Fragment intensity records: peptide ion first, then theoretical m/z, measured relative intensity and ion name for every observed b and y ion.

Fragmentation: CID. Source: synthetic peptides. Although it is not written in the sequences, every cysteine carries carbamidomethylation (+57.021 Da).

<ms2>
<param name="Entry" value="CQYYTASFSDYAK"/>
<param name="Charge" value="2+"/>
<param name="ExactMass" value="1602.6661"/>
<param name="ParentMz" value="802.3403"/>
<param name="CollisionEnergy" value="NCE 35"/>
<mz>289.096 365.674 381.213 444.709 452.160 495.232 496.240 576.764 583.272 615.223 658.296 716.271 722.325 730.341 787.308 817.373 874.340 888.410 989.457 1021.408 1108.440 1152.521 1223.467 1315.584 1386.531 1457.568</mz>
<i>23.0 1.0 7.0 3.0 42.0 2.0 9.0 3.0 25.0 23.0 6.0 26.0 5.0 28.0 25.0 63.0 9.0 52.0 100.0 6.0 5.0 93.0 4.0 88.0 4.0 13.0</i>
<annotation>"b2" "y6++" "y3" "y8++" "b3" "y9++" "y4" "y10++" "y5" "b4" "y11++" "b5" "y12++" "y6" "b6" "y7" "b7" "y8" "y9" "b8" "b9" "y10" "b10" "y11" "b11" "b12"</annotation>
</ms2>

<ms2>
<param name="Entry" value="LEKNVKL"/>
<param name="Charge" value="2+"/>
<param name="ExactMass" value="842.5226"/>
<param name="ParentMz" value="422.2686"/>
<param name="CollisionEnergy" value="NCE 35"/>
<mz>132.102 243.134 260.197 292.674 301.205 356.721 359.265 365.727 371.229 473.308 485.272 584.340 601.403 712.435 730.446</mz>
<i>5.0 43.0 13.0 3.0 15.0 100.0 4.0 78.0 3.0 16.0 6.0 48.0 83.0 20.0 25.0</i>
<annotation>"y1" "b2" "y2" "b5++" "y5++" "b6++" "y3" "y6++" "b3" "y4" "b4" "b5" "y5" "b6" "y6"</annotation>
</ms2>

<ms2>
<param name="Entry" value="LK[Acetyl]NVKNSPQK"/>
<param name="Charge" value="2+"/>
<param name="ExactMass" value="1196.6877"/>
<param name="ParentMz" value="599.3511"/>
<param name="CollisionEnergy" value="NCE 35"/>
<mz>275.171 284.197 313.205 372.224 398.240 400.735 413.743 457.756 459.256 462.269 497.308 526.298 542.809 573.299 625.403 701.394 739.446 800.462 826.478 914.505 923.531 1051.589</mz>
<i>2.0 38.0 4.0 21.0 25.0 1.0 1.0 13.0 16.0 4.0 24.0 7.0 47.0 31.0 2.0 44.0 10.0 24.0 25.0 100.0 3.0 19.0</i>
<annotation>"y2" "b2" "b5++" "y3" "b3" "y7++" "b7++" "y8++" "y4" "b8++" "b4" "b9++" "y9++" "y5" "b5" "y6" "b6" "y7" "b7" "y8" "b8" "b9"</annotation>
</ms2>

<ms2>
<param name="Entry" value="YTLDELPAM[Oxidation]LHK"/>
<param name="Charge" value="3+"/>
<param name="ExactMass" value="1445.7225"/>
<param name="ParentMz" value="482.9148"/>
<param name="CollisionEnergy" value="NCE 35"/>
<mz>199.132 265.118 356.694 413.236 535.271 591.813 615.328 622.272 642.337 712.381</mz>
<i>2.0 12.0 10.0 4.0 10.0 100.0 1.0 2.0 23.0 13.0</i>
<annotation>"y3++" "b2" "y6++" "y7++" "y9++" "y10++" "y5" "b5" "y11++" "y6"</annotation>
</ms2>

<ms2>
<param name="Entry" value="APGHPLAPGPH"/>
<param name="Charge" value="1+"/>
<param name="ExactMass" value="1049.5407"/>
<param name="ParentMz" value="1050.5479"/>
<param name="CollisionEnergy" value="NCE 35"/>
<mz>363.178 407.204 478.241 573.314 591.325 644.352 688.378 741.404 798.426 825.437 882.458 895.478 979.511</mz>
<i>3.0 19.0 9.0 6.0 1.0 43.0 40.0 2.0 3.0 19.0 100.0 2.0 6.0</i>
<annotation>"b4" "y4" "y5" "b6" "y6" "b7" "y7" "b8" "b9" "y8" "y9" "b10" "y10"</annotation>
</ms2>

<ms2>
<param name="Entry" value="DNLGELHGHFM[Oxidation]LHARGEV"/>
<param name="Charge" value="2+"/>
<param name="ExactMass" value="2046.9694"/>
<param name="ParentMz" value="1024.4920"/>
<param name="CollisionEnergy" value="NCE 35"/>
<mz>400.183 460.251 529.225 531.289 635.311 642.309 668.347 703.841 760.383 779.368 781.432 794.870 824.904 836.390 853.415 872.920 901.431 909.957 928.467 965.952 966.979 973.449 1075.535 1120.517 1212.594 1267.552 1269.616 1380.636 1406.675 1517.695 1519.759 1588.733</mz>
<i>1.0 4.0 4.0 12.0 2.0 2.0 15.0 10.0 17.0 17.0 10.0 4.0 1.0 12.0 12.0 11.0 5.0 14.0 8.0 30.0 100.0 13.0 11.0 7.0 10.0 3.0 31.0 4.0 11.0 4.0 4.0 2.0</i>
<annotation>"b4" "y4" "b5" "y5" "y11++" "b6" "y6" "y12++" "y13++" "b7" "y7" "b14++" "y14++" "b8" "y15++" "b15++" "b16++" "y16++" "y8" "b17++" "y17++" "b9" "y9" "b10" "y10" "b11" "y11" "b12" "y12" "b13" "y13" "b14"</annotation>
</ms2>

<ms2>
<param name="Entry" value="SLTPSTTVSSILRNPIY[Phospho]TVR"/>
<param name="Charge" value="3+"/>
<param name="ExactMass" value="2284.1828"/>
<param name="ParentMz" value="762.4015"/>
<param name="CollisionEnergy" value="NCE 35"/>
<mz>302.171 414.704 549.776 606.318 662.860 672.380 688.351 706.377 729.402 731.349 749.893 799.427 828.402 849.951 900.474 942.444 943.990 992.517 1043.041</mz>
<i>6.0 1.0 1.0 2.0 47.0 1.0 2.0 3.0 2.0 2.0 7.0 2.0 1.0 2.0 3.0 2.0 16.0 100.0 39.0</i>
<annotation>"b3" "y6++" "y8++" "y9++" "y10++" "b13++" "b7" "y11++" "b14++" "y5" "y12++" "y13++" "y6" "y14++" "y15++" "y7" "y16++" "y17++" "y18++"</annotation>
</ms2>

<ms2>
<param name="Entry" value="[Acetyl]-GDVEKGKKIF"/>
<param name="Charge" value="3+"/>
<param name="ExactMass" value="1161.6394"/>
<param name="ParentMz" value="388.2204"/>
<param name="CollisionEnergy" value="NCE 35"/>
<mz>166.086 215.066 268.184 279.170 286.140 296.694 314.135 360.742 378.698 407.265 425.263 442.745 443.177 474.797 499.287 532.311 592.382 720.477</mz>
<i>6.0 9.0 1.0 3.0 11.0 3.0 12.0 43.0 6.0 5.0 39.0 3.0 6.0 100.0 9.0 80.0 6.0 1.0</i>
<annotation>"y1" "b2" "y4++" "y2" "b5++" "y5++" "b3" "y6++" "b7++" "y3" "y7++" "b8++" "b4" "y8++" "b9++" "y9++" "y5" "y6"</annotation>
</ms2>

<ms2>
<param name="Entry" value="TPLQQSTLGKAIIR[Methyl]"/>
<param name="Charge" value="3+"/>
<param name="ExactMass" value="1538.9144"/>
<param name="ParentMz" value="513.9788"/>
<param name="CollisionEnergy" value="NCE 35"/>
<mz>189.135 199.108 243.674 302.219 307.721 312.192 336.232 392.774 415.303 440.250 443.298 486.340 550.843 563.317 568.309 614.872 619.859 655.341 671.456 676.401 719.941 756.389 784.540 869.473 926.494</mz>
<i>5.2 5.2 1.3 3.9 2.6 6.5 6.5 3.9 7.8 7.8 3.9 37.7 36.4 3.9 3.9 49.3 3.9 3.9 100.0 5.2 10.4 3.9 2.6 2.6 1.3</i>
<annotation>"y1" "b2" "y4++" "y2" "y5++" "b3" "y6++" "y7++" "y3" "b4" "y8++" "y4" "y10++" "b11++" "b5" "y11++" "b12++" "b6" "y6" "b13++" "y13++" "b7" "y7" "b8" "b9"</annotation>
</ms2>

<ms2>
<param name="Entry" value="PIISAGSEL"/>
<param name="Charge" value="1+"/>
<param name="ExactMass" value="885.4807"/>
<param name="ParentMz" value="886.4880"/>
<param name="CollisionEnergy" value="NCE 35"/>
<mz>324.228 348.177 405.198 411.260 476.235 482.297 539.319 563.267 626.351 676.351 755.393</mz>
<i>8.0 2.0 3.0 16.0 8.0 18.0 14.0 41.0 21.0 25.0 100.0</i>
<annotation>"b3" "y3" "y4" "b4" "y5" "b5" "b6" "y6" "b7" "y7" "b8"</annotation>
</ms2>

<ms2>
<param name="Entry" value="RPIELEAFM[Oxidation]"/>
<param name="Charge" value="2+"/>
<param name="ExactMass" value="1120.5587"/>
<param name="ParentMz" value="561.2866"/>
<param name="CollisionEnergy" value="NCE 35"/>
<mz>166.053 254.161 313.122 367.245 369.711 384.159 405.229 478.764 496.288 513.201 609.372 626.285 738.414 755.328 809.452 868.412 956.520</mz>
<i>12.0 3.0 40.0 6.0 1.0 22.0 6.0 20.0 13.0 15.0 22.0 12.0 44.0 11.0 71.0 4.0 100.0</i>
<annotation>"y1" "b2" "y2" "b3" "b6++" "y3" "b7++" "b8++" "b4" "y4" "b5" "y5" "b6" "y6" "b7" "y7" "b8"</annotation>
</ms2>

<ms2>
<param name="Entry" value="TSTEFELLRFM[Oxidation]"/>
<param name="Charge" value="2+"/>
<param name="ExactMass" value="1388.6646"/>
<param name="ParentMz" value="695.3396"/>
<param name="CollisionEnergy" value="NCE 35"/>
<mz>313.122 419.177 469.223 486.255 539.282 566.246 582.307 601.300 612.817 808.372 824.433 921.456 971.502 1077.557 1100.544 1201.592 1224.626</mz>
<i>47.0 4.0 100.0 2.0 5.0 4.0 45.0 14.0 2.0 16.0 32.0 34.0 27.0 98.0 6.0 4.0 20.0</i>
<annotation>"y2" "b4" "y3" "y7++" "b9++" "b5" "y4" "y9++" "b10++" "b7" "y6" "b8" "y7" "b9" "y8" "y9" "b10"</annotation>
</ms2>

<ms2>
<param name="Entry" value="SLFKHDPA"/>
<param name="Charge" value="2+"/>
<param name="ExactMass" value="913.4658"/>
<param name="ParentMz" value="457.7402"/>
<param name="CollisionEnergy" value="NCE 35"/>
<mz>187.108 201.123 284.148 302.135 348.192 357.682 364.690 413.216 414.224 476.287 567.289 613.346 714.357 728.373 825.425</mz>
<i>63.0 19.0 1.0 6.0 4.0 28.0 3.0 83.0 18.0 6.0 6.0 2.0 43.0 100.0 6.0</i>
<annotation>"y2" "b2" "y5++" "y3" "b3" "y6++" "b6++" "b7++" "y7++" "b4" "y5" "b5" "y6" "b6" "b7"</annotation>
</ms2>

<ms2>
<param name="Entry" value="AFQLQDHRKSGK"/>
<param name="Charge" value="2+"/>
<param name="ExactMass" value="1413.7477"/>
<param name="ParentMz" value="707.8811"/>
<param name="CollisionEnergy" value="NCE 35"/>
<mz>219.113 291.166 347.171 419.261 460.255 478.257 498.754 534.799 562.802 575.362 588.314 598.828 606.318 634.828 672.363 712.421 827.448 840.400 955.507 996.501 1068.591 1124.596</mz>
<i>5.7 14.3 34.3 11.4 28.6 5.7 2.9 22.9 31.4 28.6 25.7 11.4 25.7 100.0 14.3 42.8 31.4 11.4 25.7 25.7 20.0 31.4</i>
<annotation>"b2" "y3" "b3" "y4" "b4" "y8++" "b8++" "y9++" "b9++" "y5" "b5" "y10++" "b10++" "b11++" "y11++" "y6" "y7" "b7" "y8" "b8" "y9" "b9"</annotation>
</ms2>